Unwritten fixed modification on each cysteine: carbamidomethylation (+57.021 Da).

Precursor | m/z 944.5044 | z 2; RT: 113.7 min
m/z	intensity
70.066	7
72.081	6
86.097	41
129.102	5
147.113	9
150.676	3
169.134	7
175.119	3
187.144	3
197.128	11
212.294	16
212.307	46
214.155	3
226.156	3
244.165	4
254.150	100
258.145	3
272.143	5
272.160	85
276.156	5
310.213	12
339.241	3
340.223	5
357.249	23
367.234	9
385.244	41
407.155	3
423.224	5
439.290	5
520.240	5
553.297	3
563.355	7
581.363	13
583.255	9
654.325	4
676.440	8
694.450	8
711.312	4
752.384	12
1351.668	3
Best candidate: GTILPVLGANIQQCFEK
Reliability: secure, 99%
Calculated mass: 1886.9924 Da; Precursor error: +1.0 ppm; Intensity explained: 80%; Bonds covered: 9 of 16
Assigned peaks:
  254.150 b3-H2O
  272.160 b3
  86.097 L/I immonium
  385.244 b4
  357.249 a4
  581.363 b6
  752.384 y13(2+)
  310.213 int LPV
  197.128 int PV
  583.255 y4
  147.113 y1
  367.234 b4-H2O
  694.450 b7
  676.440 b7-H2O
  70.066 P immonium
  563.355 b6-H2O
  169.134 int PV-CO
  72.081 V immonium
  423.224 y3
  129.102 y1-H2O
  276.156 y2
  244.165 a3
  654.325 y11(2+)
  711.312 y5
  258.145 y2-H2O

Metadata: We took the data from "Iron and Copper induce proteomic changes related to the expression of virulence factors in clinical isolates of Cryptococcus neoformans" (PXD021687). The biological source of the sample is Cryptococcus neoformans VNI. Digestion protease: trypsin. Instrument = Q Exactive HF.